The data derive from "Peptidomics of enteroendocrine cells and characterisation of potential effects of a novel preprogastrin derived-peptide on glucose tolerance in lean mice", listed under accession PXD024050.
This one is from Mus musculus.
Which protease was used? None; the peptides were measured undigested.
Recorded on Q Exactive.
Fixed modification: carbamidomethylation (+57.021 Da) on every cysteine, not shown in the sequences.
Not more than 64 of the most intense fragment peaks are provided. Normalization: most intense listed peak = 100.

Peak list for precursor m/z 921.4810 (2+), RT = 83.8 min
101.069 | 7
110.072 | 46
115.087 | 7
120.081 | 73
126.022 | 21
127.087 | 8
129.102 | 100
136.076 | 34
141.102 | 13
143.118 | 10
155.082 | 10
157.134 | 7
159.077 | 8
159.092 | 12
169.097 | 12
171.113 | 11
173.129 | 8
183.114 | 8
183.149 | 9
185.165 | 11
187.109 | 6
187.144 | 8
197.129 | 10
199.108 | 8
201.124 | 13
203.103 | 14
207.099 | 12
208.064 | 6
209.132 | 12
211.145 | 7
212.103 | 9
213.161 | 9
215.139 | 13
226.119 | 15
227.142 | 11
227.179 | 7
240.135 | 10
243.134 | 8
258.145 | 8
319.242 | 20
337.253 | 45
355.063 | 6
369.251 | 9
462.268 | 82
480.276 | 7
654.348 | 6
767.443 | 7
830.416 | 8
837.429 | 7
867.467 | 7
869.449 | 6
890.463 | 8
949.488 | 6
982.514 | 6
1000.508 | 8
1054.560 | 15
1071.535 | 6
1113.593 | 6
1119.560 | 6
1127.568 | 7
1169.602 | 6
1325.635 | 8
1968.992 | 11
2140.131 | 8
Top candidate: KEAGLSSSTITGKEHTPV (0.60); else KSEKGGAPSASSAPTVSLAP (0.10)
The fragments do not clearly separate these candidates.
Peaks accounted for (first sequence):
110.072	Imm-H
197.129	y2-H2O
215.139	y2
240.135	b2-H2O
258.145	b2
1169.602	y11